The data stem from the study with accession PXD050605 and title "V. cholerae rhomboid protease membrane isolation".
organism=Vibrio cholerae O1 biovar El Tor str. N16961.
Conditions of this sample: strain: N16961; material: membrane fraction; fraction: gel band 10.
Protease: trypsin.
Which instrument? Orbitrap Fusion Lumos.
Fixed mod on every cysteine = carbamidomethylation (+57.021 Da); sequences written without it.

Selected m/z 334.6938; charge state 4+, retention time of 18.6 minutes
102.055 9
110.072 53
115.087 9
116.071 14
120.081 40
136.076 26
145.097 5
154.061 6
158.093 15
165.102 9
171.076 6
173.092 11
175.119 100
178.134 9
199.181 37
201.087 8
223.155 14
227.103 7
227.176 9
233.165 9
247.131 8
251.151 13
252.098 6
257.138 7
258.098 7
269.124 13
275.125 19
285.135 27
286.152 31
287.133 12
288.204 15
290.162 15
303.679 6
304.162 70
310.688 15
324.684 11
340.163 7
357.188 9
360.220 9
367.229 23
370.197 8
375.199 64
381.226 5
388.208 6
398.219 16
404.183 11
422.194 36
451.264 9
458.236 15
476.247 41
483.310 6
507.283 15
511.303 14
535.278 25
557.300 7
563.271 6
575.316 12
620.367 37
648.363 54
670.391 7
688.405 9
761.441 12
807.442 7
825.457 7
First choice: LLFHHIVTAER
Probability correct: 0.99
PTMs: none
Theoretical neutral mass: 1334.7459 Da
Precursor mass error: +0.1 ppm
Explained intensity: 78%
Source protein: Transcriptional regulator, TetR family (VC_A0917, Q9KL32)
Location: 110-120
Neutral mass: 1334.746 Da
Stretches of unproven order: F3-H4
Matched peaks: 102.055 imm(E) | 110.072 imm(H) | 120.081 imm(F) | 145.097 int TA-CO | 158.093 y1-NH3+ | 173.092 int TA | 175.119 y1+ | 199.181 a2+ | 201.087 int AE | 223.155 int HI-CO | 227.176 b2+ | 247.131 int HH-CO | 251.151 int HI | 257.138 int FH-CO | 275.125 int HH | 285.135 int FH | 286.152 y2-H2O+ | 287.133 y2-NH3+ | 304.162 y2+ | 324.684 b5++ | 357.188 y3-H2O+ | 375.199 y3+ | 381.226 b6++ | 388.208 int HHI | 398.219 int LFH | 422.194 int FHH | 451.264 int HIVT | 458.236 y4-H2O+ | 476.247 y4+ | 483.310 a4+ | 511.303 b4+ | 535.278 int LFHH | 557.300 y5-H2O+ | 575.316 y5+ | 620.367 a5+ | 648.363 b5+ | 670.391 y6-H2O+ | 688.405 y6+ | 761.441 b6+ | 807.442 y7-H2O+ | 825.457 y7+